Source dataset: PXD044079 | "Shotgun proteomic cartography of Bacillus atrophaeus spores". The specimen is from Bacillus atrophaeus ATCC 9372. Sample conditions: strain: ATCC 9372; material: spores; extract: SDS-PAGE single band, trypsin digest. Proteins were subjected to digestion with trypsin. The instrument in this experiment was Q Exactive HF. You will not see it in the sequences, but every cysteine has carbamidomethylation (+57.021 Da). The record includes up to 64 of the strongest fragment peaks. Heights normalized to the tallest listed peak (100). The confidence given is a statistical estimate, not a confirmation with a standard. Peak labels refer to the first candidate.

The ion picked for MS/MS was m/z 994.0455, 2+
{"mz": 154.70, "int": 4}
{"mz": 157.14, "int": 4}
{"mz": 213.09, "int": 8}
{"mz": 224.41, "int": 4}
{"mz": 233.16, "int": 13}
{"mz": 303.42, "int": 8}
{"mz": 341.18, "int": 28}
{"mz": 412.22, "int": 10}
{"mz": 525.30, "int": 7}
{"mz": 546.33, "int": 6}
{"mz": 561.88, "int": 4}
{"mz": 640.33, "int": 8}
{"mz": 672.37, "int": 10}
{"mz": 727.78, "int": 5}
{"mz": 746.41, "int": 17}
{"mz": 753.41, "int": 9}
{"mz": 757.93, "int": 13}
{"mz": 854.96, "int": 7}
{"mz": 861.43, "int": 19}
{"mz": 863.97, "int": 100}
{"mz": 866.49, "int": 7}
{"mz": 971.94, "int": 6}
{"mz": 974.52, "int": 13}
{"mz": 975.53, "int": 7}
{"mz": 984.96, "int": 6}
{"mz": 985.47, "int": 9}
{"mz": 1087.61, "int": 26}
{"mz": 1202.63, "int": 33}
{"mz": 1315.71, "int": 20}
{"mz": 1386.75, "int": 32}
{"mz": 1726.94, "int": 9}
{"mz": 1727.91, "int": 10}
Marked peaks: [(546.33, "y5"), (746.41, "y7 +EA"), (861.43, "y8 +D"), (974.52, "y9 +I"), (1087.61, "y10 +L"), (1202.63, "y11 +D"), (1315.71, "y12 +I"), (1386.75, "y13 +A"), (757.93, "y14 2+ +K"), (1726.94, "y16 +PD"), (863.97, "y16 2+"), (672.37, "b6"), (854.96, "y16-H2O 2+"), (233.16, "a2"), (213.09, "internal-PD"), (341.18, "internal-PDK"), (412.22, "internal-PDKA"), (525.30, "internal-PDKAI"), (640.33, "internal-PDKAID")]
Possible peptides:
  FLPDKAIDLIDEAGSKVR, confident
Formula: C89H147N23O28
Calculated mass: 1986.0786 Da
Precursor mass error: -1.1 ppm
Bond coverage: 10 of 17
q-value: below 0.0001
Protein: ClpC (BATR1942_19040, A0ABN3ZFB9)
Location: 386-403
Measured neutral mass: 1986.076 Da
Order not shown by the fragments: F1-L2, P3-D4, E12-A13, G14-R18